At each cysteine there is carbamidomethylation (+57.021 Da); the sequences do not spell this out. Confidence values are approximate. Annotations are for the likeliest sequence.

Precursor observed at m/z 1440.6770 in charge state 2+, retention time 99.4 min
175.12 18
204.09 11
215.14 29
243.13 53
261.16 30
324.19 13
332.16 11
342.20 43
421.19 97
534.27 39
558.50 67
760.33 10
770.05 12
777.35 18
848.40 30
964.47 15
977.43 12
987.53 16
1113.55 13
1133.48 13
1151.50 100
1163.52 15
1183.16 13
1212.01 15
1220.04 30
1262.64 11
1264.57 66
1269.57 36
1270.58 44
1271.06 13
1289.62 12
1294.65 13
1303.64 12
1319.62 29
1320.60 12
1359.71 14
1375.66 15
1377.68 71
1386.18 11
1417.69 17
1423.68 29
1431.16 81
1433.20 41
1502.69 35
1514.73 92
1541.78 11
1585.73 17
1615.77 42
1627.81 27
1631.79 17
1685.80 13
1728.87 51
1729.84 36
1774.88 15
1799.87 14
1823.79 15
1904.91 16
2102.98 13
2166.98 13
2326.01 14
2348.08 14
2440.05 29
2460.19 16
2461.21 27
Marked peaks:
261.16	y2
421.19	y3
534.27	y4
777.35	y6
848.40	y7
977.43	y8
1151.50	y10
1264.57	y11
1377.68	y12
1514.73	y13
1627.81	y14
1774.88	y15
1220.04	y20++
1269.57	y21++
1375.66	y23++
243.13	b2
342.20	b3
1502.69	b12
1615.77	b13
1728.87	b14
2102.98	b18
760.33	y6-NH3
1133.48	y10-H2O
324.19	b3-H2O
215.14	a2
1431.16	precursor-H2O++
Best match: ELVVNCCTEFIHLISSEANEICNK as its M+1 isotope [strong]
Elemental formula: C121H195N33O42S3; Calculated mass: 2878.3300 Da; Cleavages seen: 16 of 23; Observed mass: 2879.339 Da (M+1 peak); Order taken from the database: N5-E9, N19-E20, N23-K24

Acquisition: Species: Homo sapiens. Conditions of this sample: strain: NB4; material: cells; medium: RPMI-1640; method: label-free nanoLC-MS/MS, Q Exactive, Top10 HCD. Digestion: trypsin. Fragmentation type: HCD.